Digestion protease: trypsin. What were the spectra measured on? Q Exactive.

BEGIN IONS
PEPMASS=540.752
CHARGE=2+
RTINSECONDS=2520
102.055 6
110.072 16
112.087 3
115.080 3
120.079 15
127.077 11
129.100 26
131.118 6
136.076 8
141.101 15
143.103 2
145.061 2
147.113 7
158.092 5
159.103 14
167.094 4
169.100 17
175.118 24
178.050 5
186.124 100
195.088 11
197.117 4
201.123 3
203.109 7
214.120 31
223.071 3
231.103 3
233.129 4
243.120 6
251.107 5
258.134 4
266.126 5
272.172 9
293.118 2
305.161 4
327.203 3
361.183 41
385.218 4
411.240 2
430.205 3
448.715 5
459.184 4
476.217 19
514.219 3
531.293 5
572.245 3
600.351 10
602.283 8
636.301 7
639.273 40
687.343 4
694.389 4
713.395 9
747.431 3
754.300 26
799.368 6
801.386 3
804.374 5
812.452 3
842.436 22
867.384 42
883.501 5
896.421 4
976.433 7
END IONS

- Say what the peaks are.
  a2+: 186.124
y7+: 867.384
y3+: 361.183
y5+: 639.273
b2+: 214.120
y6+: 754.300
y1+: 175.118
imm(Y): 136.076
imm(E): 102.055
y1-NH3+: 158.092
y4-NH3+: 459.184
b3+: 327.203
imm(R-NH3): 112.087

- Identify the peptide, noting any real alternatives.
  NVIDYN(deam)GER
Estimated probability: 99%